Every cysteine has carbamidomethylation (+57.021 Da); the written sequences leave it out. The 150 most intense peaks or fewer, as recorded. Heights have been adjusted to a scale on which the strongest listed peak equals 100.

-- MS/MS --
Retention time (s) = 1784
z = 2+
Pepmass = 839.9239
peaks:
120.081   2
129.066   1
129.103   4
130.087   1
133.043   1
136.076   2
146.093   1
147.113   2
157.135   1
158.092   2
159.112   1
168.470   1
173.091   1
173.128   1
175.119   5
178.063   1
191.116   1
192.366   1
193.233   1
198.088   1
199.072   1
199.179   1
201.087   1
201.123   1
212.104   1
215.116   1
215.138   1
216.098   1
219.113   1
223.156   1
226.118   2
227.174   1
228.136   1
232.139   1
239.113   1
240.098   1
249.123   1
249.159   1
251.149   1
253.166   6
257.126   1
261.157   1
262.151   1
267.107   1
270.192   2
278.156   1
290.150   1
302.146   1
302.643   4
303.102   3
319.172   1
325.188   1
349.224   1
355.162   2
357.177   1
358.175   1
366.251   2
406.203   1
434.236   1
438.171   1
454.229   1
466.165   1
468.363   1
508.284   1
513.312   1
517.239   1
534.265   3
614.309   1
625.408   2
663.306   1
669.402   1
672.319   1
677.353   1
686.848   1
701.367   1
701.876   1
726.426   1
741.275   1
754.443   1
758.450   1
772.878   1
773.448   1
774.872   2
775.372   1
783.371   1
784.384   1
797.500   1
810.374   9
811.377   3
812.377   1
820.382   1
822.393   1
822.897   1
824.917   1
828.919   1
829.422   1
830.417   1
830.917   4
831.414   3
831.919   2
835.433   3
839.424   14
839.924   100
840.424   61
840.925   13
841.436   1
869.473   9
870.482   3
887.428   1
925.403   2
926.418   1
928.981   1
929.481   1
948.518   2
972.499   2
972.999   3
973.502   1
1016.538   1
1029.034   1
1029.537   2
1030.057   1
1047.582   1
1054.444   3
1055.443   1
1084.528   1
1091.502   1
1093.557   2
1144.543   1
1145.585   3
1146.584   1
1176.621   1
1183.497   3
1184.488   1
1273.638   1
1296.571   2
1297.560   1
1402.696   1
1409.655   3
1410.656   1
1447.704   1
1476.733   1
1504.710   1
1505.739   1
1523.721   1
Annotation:
y1 175.119
y2 232.139
y3 319.172
y4 406.203
y5 534.265
y6 663.306
y7 810.374
y8 925.403
y9 1054.444
y10 1183.497
y11 1296.571
y12 1409.655
y13++ 783.371
b2 270.192
b5 625.408
b6 754.443
b7 869.473
b8 1016.538
b9 1145.585
b10 1273.638
b12 1447.704
b13 1504.710
y1-NH3 158.092
y2-NH3 215.116
y3-NH3 302.146
y5-NH3 517.239
y13-NH3++ 774.872
b2-NH3 253.166
b3-NH3 366.251
b11-NH3++ 672.319
a13 1476.733
prec-H2O++ 830.917
prec++ 839.924
internal QS-H2O 198.088
internal LL-CO 199.179
internal QS 216.098
internal LL 227.174
imm. F 120.081
y13-NH3++ isotope 775.372
y7 isotope 811.377
y7 2nd isotope 812.377
prec-H2O++ isotope 831.414
prec-H2O++ 2nd isotope 831.919
prec++ isotope 840.424
prec++ 2nd isotope 840.925
b7 isotope 870.482
y9 isotope 1055.443
b9 isotope 1146.584
y12 isotope 1410.656
Peptide matches:
#1 IRLLEEDFEQSSGR (99%)
PTMs: none
Elemental formula: C71H115N21O26
Monoisotopic mass: 1677.8322 Da
Precursor mass error: +0.6 ppm
Cleavages seen: 13 of 13
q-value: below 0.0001
From protein: Tropomyosin (Q95PU1)
Location: 92-105
Measured neutral mass: 1677.833 Da
Residues whose order the peaks leave open: none

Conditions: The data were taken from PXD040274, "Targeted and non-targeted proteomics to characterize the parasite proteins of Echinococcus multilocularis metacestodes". In terms of species, the sample is from Echinococcus multilocularis. Experimental condition: material: metacestode vesicle tissue; method: nanoLC C18, Q Exactive, data-dependent label-free. The peptides come from proteins digested with trypsin. How were the ions fragmented? By HCD.